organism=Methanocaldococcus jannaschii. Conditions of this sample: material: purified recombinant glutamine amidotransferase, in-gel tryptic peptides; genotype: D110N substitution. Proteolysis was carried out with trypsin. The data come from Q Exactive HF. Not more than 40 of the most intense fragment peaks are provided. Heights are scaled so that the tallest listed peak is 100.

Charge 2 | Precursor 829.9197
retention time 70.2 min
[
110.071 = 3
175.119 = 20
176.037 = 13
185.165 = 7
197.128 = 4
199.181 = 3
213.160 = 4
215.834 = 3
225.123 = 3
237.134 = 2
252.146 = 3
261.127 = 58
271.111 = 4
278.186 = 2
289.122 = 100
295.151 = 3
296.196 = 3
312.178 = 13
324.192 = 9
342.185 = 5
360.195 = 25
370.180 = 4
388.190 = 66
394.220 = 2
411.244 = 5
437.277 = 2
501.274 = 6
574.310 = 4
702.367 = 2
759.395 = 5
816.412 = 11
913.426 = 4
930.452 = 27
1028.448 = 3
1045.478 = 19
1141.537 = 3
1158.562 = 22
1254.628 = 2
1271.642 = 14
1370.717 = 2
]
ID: [Formyl]-M[Oxidation]IVILDNGGQYVHR
P(correct): 90%
Also possible: none close
Elemental formula: C72H115N21O22S
Mass error: +0.1 ppm
Intensity explained: 96%
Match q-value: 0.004
Organism: Methanocaldococcus jannaschii
Neutral mass: 1657.825 Da
Order not shown by the fragments: none
Peak annotations: 110.071 [imm H], 175.119 [y1], 176.037 [b1], 185.165 [int(IV-CO)], 213.160 [int(IV)], 225.123 [b2-CH4SO], 237.134 [int(VH)], 261.127 [a2], 271.111 [b2-H2O], 289.122 [b2], 295.151 [y2-NH3], 312.178 [y2], 324.192 [b3-CH4SO], 360.195 [a3], 370.180 [b3-H2O], 388.190 [b3], 394.220 [y3-NH3], 411.244 [y3], 437.277 [b4-CH4SO], 501.274 [b4], 574.310 [y4], 702.367 [y5], 759.395 [y6], 816.412 [y7], 913.426 [y8-NH3], 930.452 [y8], 1028.448 [y9-NH3], 1045.478 [y9], 1141.537 [y10-NH3], 1158.562 [y10], 1254.628 [y11-NH3], 1271.642 [y11], 1370.717 [y12]